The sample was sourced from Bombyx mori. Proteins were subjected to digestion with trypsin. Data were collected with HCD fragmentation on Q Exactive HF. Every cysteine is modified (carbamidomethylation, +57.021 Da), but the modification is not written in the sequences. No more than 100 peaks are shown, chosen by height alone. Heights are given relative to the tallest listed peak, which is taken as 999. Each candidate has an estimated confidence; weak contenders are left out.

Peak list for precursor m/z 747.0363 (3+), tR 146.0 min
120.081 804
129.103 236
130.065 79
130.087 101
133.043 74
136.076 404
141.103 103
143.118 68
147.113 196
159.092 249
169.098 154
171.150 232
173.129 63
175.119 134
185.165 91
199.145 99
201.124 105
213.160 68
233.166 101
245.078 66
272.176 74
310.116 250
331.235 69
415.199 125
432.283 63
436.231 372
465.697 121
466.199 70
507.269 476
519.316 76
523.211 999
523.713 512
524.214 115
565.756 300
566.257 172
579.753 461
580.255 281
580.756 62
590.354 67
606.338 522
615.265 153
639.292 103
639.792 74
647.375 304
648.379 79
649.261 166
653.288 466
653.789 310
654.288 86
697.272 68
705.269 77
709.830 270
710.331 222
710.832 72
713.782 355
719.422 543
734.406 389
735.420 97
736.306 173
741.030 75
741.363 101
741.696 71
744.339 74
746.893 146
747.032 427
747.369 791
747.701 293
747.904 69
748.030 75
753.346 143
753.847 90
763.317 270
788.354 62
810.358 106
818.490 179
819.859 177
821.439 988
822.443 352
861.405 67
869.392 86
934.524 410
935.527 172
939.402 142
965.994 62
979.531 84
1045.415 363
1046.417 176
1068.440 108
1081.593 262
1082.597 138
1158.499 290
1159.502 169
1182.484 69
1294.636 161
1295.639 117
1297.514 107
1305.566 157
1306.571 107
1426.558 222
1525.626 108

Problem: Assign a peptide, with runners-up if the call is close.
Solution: DGHPAHWEDIFLSSGASTAIK 99%

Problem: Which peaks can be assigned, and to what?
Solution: b9^2+ 523.211, y9 821.439, immonium F 120.081, precursor^3+ iso1 747.369, b9^2+ iso1 523.713, b11^2+ 653.288, b10^2+ 579.753, precursor^3+ 747.032, y10 934.524, y8 734.406, b9 1045.415, y9 iso1 822.443, b11^2+ iso1 653.789, y7 647.375, precursor^3+ iso2 747.701, b10 1158.499, b10^2+ iso1 580.255, b12^2+ 709.830, y11 1081.593, b3 310.116, immonium W 159.092, y1-18 129.103, b12^2+ iso1 710.331, y1 147.113, b9 iso1 1046.417, internal PAHWED 736.306, y10 iso1 935.527, b10 iso1 1159.502, b11 1305.566, internal PA 169.098, b6 615.265, b13^2+ 753.346, y11 iso1 1082.597, b8^2+ 465.697, b9^2+ iso2 524.214, b11 iso1 1306.571, internal LS 201.124, internal PA-28 141.103, y1-17 130.087, precursor-18^3+ iso1 741.363, b13^2+ iso1 753.847, b11^2+ iso2 654.288, y7 iso1 648.379, y5 519.316, precursor-18^3+ 741.030, precursor^3+ iso3 748.030, b13-18^2+ 744.339, b12^2+ iso2 710.832, precursor-18^3+ iso2 741.696, b8^2+ iso1 466.199, y3 331.235, y6 590.354, internal ED 245.078, internal LS-28 173.129, y4 432.283, b10^2+ iso2 580.756

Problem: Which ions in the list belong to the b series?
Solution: b3, b6, b8, b9, b10, b11, b12 and b13.